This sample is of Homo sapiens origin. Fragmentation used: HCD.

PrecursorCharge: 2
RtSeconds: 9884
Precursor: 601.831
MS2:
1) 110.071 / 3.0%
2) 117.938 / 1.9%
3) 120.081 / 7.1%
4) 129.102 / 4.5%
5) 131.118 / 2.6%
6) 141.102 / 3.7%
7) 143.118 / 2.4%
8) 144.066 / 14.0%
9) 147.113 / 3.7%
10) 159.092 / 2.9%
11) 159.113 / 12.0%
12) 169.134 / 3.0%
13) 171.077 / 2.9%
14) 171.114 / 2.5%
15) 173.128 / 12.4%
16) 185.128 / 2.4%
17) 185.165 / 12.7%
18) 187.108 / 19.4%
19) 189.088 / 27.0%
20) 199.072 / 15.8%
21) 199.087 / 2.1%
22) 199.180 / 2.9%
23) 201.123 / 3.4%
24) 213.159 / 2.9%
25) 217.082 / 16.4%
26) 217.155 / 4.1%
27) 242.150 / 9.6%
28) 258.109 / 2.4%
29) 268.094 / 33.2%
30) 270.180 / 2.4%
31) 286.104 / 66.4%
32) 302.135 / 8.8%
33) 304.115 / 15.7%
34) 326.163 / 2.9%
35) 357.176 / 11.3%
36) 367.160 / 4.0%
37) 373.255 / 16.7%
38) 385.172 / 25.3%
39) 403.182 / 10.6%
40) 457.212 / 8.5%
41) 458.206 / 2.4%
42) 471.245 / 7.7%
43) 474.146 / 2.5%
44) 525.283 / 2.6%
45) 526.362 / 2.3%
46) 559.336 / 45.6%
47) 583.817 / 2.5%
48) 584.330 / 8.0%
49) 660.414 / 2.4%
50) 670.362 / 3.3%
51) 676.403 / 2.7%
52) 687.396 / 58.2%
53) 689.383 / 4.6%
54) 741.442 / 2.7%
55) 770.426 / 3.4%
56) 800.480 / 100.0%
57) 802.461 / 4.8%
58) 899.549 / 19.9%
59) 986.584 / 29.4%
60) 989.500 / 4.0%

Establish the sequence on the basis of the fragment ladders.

The precursor appears at m/z 601.831 with charge 2+; its neutral mass is 1201.647 Da.

Reading the y ions from the C-terminus, with water plus a proton (19.018) as the start:
y2 217.155: +198.137 = a mass that would fit V + V
y3 373.255: +156.100 = R
y4 559.336: +186.081 = W
y5 687.396: +128.060 = Q
y6 800.480: +113.084 = L/I
y7 899.549: +99.069 = V
y8 986.584: +87.035 = S
Remainder from the last y ion to MH+: 216.07 = possibly D + T, or E + S (order not shown)

Take a proton (1.007) as the start and read the b series from the N-terminus:
b2 217.082: +216.075 = possibly D + T, or E + S (order not shown)
b3 304.115: +87.033 = S
b4 403.182: +99.067 = V

Partial sequence: [216.075 Da]SVLQWR[198.137 Da]. Each L may be isoleucine.

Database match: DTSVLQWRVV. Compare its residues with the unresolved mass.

DT accounts for the 216.075 gap (calc. 216.075).
VV accounts for the 198.137 gap (calc. 198.137).
Calculated mass 1201.646 Da; observed 1201.647 Da.

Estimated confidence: 0.99
Annotated peaks: 800.480 = y6 | 286.104 = b3-18 | 687.396 = y5 | 559.336 = y4 | 986.584 = y8 | 189.088 = a2 | 385.172 = b4-18 | 899.549 = y7 | 187.108 = int(SV) | 373.255 = y3 | 217.082 = b2 | 199.072 = b2-18 | 304.115 = b3 | 185.165 = int(VL-28) | 159.113 = int(SV-28) | 403.182 = b4 | 242.150 = int(LQ) | 584.330 = int(LQWR) | 471.245 = int(QWR) | 217.155 = y2 | 670.362 = y5-17 | 159.092 = imm(W) | 213.159 = int(VL)